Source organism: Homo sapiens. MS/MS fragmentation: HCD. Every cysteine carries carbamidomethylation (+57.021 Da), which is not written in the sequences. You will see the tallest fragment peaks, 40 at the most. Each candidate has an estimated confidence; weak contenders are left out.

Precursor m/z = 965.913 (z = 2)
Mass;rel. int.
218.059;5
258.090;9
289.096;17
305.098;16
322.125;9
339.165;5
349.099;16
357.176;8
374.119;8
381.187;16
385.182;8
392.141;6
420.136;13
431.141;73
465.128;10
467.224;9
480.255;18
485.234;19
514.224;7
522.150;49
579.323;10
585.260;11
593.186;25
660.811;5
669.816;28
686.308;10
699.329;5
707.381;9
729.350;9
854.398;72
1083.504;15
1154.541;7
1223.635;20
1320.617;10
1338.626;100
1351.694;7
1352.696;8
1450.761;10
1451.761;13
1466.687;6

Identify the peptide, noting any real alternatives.
(+42.01)-MMCGAPSATQPATAETQH
Certainty: almost certain
Other candidates: none close

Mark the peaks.
mz,ion
1338.626,y13
854.398,y8
522.150,b4
669.816,y13++
593.186,b5
485.234,int. PSATQ
289.096,int. CGA
305.098,b2
349.099,int. MCG
1083.504,y10
420.136,int. MCGA
585.260,y5
465.128,b3
686.308,y6
1320.617,y13-H2O
385.182,y3
357.176,int. PSAT
514.224,y4
1154.541,y11
1466.687,y15
218.059,int. CG
660.811,y13-H2O++

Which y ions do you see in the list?
y3, y4, y5, y6, y8, y10, y11, y13 and y15.

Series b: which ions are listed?
b2, b3, b4 and b5.